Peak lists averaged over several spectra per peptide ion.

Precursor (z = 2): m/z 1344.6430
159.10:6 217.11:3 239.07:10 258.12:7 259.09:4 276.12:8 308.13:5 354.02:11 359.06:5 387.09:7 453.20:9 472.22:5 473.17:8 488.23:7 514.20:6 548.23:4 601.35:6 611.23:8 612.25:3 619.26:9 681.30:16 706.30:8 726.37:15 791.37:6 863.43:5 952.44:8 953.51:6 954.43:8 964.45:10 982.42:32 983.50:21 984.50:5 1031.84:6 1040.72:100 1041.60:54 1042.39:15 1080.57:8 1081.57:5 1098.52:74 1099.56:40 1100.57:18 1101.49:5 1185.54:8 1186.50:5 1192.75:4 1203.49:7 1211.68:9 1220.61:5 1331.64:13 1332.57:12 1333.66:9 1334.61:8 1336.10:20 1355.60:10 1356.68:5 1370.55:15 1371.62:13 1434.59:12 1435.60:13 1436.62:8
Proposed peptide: HTDVLDSITTHLGIGSYAEWSEEK (confidence 0.90)
PTMs: none
Chemical formula: C118H178N30O42
Stretches of unproven order: H1-T2, L5-D6, S7-T9, T10-H11, G13-I14, G15-E22, E23-K24
Explained peaks:
b9	982.42
b9 13C	983.50
b6	681.30
b3	354.02
b2	239.07
b9-H2O	964.45
y12	1355.60
b4	453.20
a9	954.43
y2	276.12
y10	1185.54
y3-H2O	387.09
y2-H2O	258.12
imm. W	159.10
b8-H2O	863.43
b11	1220.61
y10 13C	1186.50
y12 13C	1356.68
b5-H2O	548.23

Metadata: Material from Zea mays was analysed. Fragmented by HCD. Fragment tolerance: 0.5 m/z.